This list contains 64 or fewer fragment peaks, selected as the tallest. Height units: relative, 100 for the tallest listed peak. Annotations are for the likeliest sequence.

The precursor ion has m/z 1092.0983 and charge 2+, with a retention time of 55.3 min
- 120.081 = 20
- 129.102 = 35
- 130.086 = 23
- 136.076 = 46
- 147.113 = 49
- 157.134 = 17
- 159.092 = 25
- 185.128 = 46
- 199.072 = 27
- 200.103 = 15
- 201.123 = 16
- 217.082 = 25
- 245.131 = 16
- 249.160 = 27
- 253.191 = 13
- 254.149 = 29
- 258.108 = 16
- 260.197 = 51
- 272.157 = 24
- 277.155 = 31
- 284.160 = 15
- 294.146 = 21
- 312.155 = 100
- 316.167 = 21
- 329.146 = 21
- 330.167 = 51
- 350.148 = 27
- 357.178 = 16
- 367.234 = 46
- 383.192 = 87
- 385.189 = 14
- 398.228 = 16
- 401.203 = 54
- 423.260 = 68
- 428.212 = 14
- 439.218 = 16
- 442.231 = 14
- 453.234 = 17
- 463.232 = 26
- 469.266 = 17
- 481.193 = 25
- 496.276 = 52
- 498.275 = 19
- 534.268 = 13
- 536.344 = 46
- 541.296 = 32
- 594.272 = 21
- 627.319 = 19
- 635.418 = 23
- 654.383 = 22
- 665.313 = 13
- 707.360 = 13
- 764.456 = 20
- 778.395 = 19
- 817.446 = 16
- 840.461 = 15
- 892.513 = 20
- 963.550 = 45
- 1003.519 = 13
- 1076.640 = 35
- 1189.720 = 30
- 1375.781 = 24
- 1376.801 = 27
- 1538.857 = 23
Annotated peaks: 129.102: y1-H2O, 130.086: y1-NH3, 136.076: immonium Y, 147.113: y1, 157.134: int(IA-CO), 159.092: immonium W, 185.128: int(IA), 199.072: b2-H2O, 200.103: int(AQ), 201.123: int(SI), 217.082: b2, 245.131: int(LM), 249.160: int(LY-CO), 258.108: int(QE), 260.197: y2, 277.155: int(LY), 312.155: b3-H2O, 316.167: int(ALM), 329.146: int(AQE), 330.167: b3, 350.148: int(YW), 357.178: int(QEV), 383.192: b4-H2O, 401.203: b4, 423.260: y3, 428.212: int(AQEV), 442.231: int(LAQE), 463.232: int(YWL), 481.193: int(MYW), 496.276: b5-H2O, 536.344: y4, 594.272: int(LMYW), 627.319: b6-H2O, 635.418: y5, 764.456: y6, 892.513: y7, 963.550: y8, 1076.640: y9, 1189.720: y10, 1538.857: y12
Possible peptides:
* ESIALMYWLLAQEVLYLK 99%
PTMs: none
Elemental formula: C105H163N21O27S
Calculated monoisotopic mass: 2182.1748 Da
Error: +3.3 ppm
Cleavages seen: 14 of 17
Precursor neutral mass: 2182.182 Da
Order not fixed by the main ion series: E1-S2, L5-M6, Y7-W8

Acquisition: Organism of origin: Plasmodium falciparum 3D7. The study characterises PTP7 (PF3D7_0301700), an exported Plasmodium falciparum protein at the Maurer's clefts involved in trafficking the virulence protein EMP1 to the red blood cell surface. GFP-tagged PTP7 was immunoprecipitated from infected red blood cell lysates with GFP-Trap and co-purifying proteins were identified by LC-MS/MS. Sample conditions: material: infected red blood cells, mid-trophozoite stage; genotype: PTP7-GFP endogenous tag; treatment: GFP-Trap pull-down of PTP7-GFP; time: mid-trophozoite stage; medium: RPMI 1640 with human serum and AlbuMAX II, human red blood cells; extract: co-immunoprecipitation eluate (GFP-Trap). The sample was digested using trypsin. Source instrument: Q Exactive HF.